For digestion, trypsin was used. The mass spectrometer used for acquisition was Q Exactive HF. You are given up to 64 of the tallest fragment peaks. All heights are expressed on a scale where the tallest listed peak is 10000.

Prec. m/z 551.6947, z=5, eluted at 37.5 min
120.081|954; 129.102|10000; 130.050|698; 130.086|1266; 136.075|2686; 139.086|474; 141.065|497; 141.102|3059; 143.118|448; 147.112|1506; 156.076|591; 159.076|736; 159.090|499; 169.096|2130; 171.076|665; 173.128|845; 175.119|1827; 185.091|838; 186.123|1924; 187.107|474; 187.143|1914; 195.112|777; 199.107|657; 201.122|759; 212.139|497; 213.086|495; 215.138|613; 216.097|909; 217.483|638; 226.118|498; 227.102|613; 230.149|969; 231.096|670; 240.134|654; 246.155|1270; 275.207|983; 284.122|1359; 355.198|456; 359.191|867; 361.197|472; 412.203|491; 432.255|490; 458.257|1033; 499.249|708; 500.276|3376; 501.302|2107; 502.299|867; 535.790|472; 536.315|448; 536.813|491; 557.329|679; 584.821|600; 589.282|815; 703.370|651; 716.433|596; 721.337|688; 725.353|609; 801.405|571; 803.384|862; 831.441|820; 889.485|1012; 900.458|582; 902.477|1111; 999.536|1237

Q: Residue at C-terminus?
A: That is lysine (K).

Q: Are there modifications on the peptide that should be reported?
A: No modifications to list.

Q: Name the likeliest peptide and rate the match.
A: TKEVVEDVKTTEEVPAPADSKPEKK 0.99

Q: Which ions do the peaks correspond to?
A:
y1-H2O: 129.102
y9++: 500.276
y4: 501.302
y1: 147.112
PAD internal: 284.122
y1-NH3: 130.086
y9: 999.536
y8: 902.477
b4: 458.257
y2: 275.207
b2: 230.149
b3: 359.191
y7: 831.441
PADSK internal: 499.249
b5: 557.329
APA internal: 240.134
y6: 716.433
b8: 900.458
b7: 801.405
b2-H2O: 212.139
y10++: 535.790
KPE internal: 355.198

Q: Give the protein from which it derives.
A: Uncharacterized RNA-binding protein C365.04c (IFM60648_07402, A0ABQ1AP84, Aspergillus lentulus), residues 39 to 63 (shared; other genes: 1).

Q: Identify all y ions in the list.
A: y1, y2, y4, y6, y7, y8, y9 and y10.